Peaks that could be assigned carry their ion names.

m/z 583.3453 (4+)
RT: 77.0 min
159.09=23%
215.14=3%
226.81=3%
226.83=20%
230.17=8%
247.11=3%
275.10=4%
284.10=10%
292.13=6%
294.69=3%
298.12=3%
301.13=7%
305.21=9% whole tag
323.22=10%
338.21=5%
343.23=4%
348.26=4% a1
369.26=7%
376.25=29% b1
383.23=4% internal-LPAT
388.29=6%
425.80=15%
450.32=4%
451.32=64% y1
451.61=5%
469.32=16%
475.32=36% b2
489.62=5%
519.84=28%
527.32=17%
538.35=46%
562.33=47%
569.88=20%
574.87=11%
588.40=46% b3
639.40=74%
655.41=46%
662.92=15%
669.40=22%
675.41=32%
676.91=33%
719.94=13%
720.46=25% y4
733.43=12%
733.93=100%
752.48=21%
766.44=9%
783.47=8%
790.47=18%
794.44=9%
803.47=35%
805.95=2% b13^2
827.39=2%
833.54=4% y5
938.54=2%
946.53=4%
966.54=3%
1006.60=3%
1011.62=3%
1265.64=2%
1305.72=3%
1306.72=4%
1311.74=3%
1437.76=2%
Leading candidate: (tmtpro)-AVIPVAGLGM(ox)HMLPATK(tmtpro)
Match confidence: 0.50
Other contenders: (tmtpro)-AVIPVAGLGMHM(ox)LPATK(tmtpro) (0.40)
The fragments leave the site open.
Another precursor seems to contribute: (tmtpro)-AWIQYQGFK(tmtpro)/3 at m/z 583.67, with b2 562.33, y3 655.41, b3 675.41, y4 783.47, b4 803.47, y5 946.53, b5 966.54

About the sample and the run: Digestion: trypsin. Instrument = Orbitrap Fusion Lumos.